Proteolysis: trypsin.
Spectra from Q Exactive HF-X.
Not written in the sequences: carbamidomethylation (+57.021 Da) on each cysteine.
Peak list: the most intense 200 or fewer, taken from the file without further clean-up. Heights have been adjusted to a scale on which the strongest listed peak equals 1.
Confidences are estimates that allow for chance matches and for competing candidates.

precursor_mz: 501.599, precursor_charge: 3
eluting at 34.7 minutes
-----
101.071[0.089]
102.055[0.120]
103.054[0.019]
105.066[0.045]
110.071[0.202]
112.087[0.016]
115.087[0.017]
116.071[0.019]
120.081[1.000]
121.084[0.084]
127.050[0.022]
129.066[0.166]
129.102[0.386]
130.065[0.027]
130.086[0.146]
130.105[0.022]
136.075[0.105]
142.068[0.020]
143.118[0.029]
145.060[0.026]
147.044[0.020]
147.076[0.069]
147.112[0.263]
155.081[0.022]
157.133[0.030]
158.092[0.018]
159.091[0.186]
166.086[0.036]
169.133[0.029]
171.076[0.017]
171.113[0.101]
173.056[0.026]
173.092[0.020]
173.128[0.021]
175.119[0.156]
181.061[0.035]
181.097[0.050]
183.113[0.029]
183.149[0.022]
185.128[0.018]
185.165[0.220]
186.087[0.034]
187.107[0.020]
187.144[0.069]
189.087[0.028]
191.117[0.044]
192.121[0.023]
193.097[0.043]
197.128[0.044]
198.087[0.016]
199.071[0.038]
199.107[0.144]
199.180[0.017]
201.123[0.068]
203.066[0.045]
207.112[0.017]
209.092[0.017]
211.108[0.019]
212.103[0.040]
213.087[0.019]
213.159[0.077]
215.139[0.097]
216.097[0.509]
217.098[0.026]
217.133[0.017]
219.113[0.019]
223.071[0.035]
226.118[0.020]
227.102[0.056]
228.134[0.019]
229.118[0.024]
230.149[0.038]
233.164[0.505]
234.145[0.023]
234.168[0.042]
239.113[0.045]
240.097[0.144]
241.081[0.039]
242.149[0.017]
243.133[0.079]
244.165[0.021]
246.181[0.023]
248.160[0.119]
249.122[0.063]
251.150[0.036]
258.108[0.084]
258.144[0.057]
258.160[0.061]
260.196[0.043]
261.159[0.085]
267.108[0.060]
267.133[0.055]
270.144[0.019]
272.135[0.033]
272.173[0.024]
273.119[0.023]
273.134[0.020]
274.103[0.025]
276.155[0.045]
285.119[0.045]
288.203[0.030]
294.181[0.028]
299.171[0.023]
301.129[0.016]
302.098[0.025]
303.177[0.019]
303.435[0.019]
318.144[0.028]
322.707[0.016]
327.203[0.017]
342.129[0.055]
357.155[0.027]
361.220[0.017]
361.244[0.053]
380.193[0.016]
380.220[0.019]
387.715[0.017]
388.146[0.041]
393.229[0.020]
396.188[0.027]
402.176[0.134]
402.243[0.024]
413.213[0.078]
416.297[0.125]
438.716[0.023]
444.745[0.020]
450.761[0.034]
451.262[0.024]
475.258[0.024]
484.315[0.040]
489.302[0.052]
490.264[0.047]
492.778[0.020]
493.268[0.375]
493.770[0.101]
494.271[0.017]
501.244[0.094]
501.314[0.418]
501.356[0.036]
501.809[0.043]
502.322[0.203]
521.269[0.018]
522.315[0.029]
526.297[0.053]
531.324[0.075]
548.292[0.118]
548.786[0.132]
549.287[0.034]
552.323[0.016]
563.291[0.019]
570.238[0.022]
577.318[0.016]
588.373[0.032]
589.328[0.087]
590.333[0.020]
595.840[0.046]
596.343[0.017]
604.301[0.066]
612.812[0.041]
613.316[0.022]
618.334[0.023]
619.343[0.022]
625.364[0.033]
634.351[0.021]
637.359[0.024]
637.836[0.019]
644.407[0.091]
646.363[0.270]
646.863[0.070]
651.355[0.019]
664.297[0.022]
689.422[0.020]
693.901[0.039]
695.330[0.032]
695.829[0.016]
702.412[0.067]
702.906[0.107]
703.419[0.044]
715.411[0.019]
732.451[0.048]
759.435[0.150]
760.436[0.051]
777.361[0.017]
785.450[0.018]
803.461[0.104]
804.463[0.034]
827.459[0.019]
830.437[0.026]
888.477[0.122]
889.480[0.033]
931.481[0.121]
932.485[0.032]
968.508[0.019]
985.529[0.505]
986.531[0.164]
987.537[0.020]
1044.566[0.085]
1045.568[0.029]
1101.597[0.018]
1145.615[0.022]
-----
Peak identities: 120.081 imm. F, 233.164 a2, 985.529 y8, 493.268 y8++, 986.531 y8 isotope, 175.119 y1, 759.435 y6, 548.786 y9-NH3++, 416.297 y3, 888.477 y7, 102.055 imm. E, 548.292 y9-H2O++, 493.770 y8++ isotope, 644.407 y5, 101.071 imm. Q, 261.159 b2, 121.084 imm. F isotope, 531.324 y4, 342.129 int. PED, 760.436 y6 isotope, 234.168 a2 isotope, 612.812 y10-H2O++, 549.287 y9-NH3++ isotope, 889.480 y7 isotope, 288.203 y2, 570.238 int. PEDLD, 613.316 y10-H2O++ isotope, 444.745 y7++, 987.537 y8 2nd isotope, 968.508 y8-NH3, 380.220 y6++, 158.092 y1-NH3, 494.271 y8++ 2nd isotope, 322.707 y5++, 112.087 imm. R-NH3
Top candidate: FIEQPEDLDKLR - almost certain, 99%
Elemental formula: C67H107N17O22
Theoretical neutral mass: 1501.7777 Da
Explained intensity: 33%
Bond coverage: 9 of 11
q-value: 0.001
Measured neutral mass: 1501.775 Da
Order not shown by the fragments: F1-I2, E3-Q4